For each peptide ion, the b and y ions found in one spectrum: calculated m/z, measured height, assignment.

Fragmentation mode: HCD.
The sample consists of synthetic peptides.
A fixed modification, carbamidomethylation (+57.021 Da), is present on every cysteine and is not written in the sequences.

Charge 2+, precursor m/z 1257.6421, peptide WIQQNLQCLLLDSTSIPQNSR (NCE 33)
175.119 2 y1
262.151 3 y2
300.171 4 b2
376.194 3 y3
428.229 4 b3
504.252 1 y4
556.288 2 b4
601.305 100 y5
670.331 3 b5
714.389 5 y6
783.415 4 b6
801.421 7 y7
802.409 2 y14^2
866.438 1 y15^2
902.469 4 y8
911.473 2 b7
989.501 14 y9
1071.504 1 b8
1104.528 11 y10
1184.588 1 b9
1217.612 10 y11
1297.672 1 b10
1330.696 6 y12
1410.756 1 b11
1443.780 3 y13
1525.783 1 b12
1603.811 3 y14
1731.869 2 y15
1844.953 1 y16
1958.996 1 y17

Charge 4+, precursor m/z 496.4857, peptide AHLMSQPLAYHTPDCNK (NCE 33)
147.113 22 y1
209.103 60 b2
261.156 9 y2
270.634 5 b5^2
317.137 12 y5^2
322.187 100 b3
334.663 3 b6^2
421.186 26 y3
436.190 20 y7^2
439.208 13 y11^3
453.228 47 b4
517.722 10 y8^2
536.213 10 y4
540.260 28 b5
553.240 43 y9^2
609.782 27 y10^2
633.266 81 y5
658.309 67 y11^2
668.318 37 b6
734.314 40 y6
871.373 19 y7
878.455 6 b8
1034.436 9 y8
1105.473 12 y9
1218.557 3 y10

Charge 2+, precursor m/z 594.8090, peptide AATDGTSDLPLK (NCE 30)
143.081 52 b2
147.113 51 y1
244.129 27 b3
260.197 18 y2
357.250 95 y3
359.156 9 b4
470.334 34 y4
523.772 23 y10^2
559.290 8 y11^2
585.361 7 y5
672.393 54 y6
773.440 26 y7
830.462 100 y8
945.489 78 y9
1046.536 46 y10

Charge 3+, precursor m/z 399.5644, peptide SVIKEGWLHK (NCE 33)
147.113 66 y1
187.108 35 b2
284.172 65 y2
292.171 4 y4^2
385.203 3 y6^2
397.256 26 y3
449.251 60 y7^2
505.793 26 y8^2
583.335 6 y4
640.357 46 y5
769.399 100 y6
897.494 42 y7

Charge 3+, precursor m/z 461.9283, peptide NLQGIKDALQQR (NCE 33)
175.119 34 y1
228.134 25 b2
272.664 2 y4^2
303.178 24 y2
356.193 8 b3
413.214 9 b4
420.732 3 b8^2
429.743 49 y7^2
431.236 73 y3
486.285 9 y8^2
514.796 44 y9^2
544.320 37 y4
578.825 27 y10^2
615.357 69 y5
635.367 11 y11^2
730.384 100 y6
769.420 4 b7
840.457 6 b8
858.479 42 y7
971.563 7 y8
1028.585 6 y9

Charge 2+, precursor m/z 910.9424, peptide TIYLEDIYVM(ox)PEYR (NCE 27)
175.119 6 y1
215.139 54 b2
338.182 14 y2
378.202 69 b3
467.225 1 y3
487.226 1 y7^2
491.286 15 b4
543.768 1 y8^2
564.278 80 y4
620.329 8 b5
665.803 1 y10^2
711.313 59 y5
722.345 1 y11^2
735.356 24 b6
803.877 4 y12^2
810.381 50 y6
848.440 8 b7
973.445 100 y7
1011.503 4 b8
1086.529 24 y8
1110.572 3 b9
1201.556 45 y9
1257.607 1 b10
1330.598 47 y10
1443.682 20 y11
1606.746 15 y12

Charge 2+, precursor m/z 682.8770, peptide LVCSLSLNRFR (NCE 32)
175.119 66 y1
213.160 49 b2
322.187 23 y2
353.211 3 y5^2
373.190 29 b3
396.727 9 y6^2
453.269 8 y7^2
460.222 16 b4
478.288 6 y3
496.785 18 y8^2
573.307 9 b5
576.801 100 y9^2
592.331 8 y4
595.821 4 b10^2
626.335 48 y10^2
705.415 10 y5
792.448 23 y6
992.564 18 y8
1152.594 22 y9
1190.635 15 b10
1251.663 2 y10

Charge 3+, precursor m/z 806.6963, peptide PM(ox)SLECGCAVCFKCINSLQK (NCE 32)
147.113 52 y1
245.095 100 b2
275.171 70 y2
332.127 37 b3
388.255 26 y3
445.212 26 b4
574.254 21 b5
862.445 44 y7
922.917 46 y15^2
990.540 33 y8
1087.497 39 y18^2
1297.639 59 y10

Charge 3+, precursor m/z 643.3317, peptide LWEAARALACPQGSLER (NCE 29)
175.119 4 y1
300.171 21 b2
304.162 1 y2
393.709 23 y7^2
399.716 2 b7^2
417.246 1 y3
429.213 3 b3
456.259 2 b8^2
473.724 5 y8^2
491.777 1 b9^2
504.278 2 y4
561.299 16 y5
571.792 1 b10^2
620.319 1 b11^2
679.354 3 y12^2
689.358 6 y6
714.872 7 y13^2
727.389 1 b6
750.391 28 y14^2
786.410 38 y7
798.426 3 b7
814.912 100 y15^2
907.952 17 y16^2
911.510 3 b8
946.441 3 y8
982.547 12 b9
1017.478 4 y9
1142.578 10 b10
1201.599 1 y11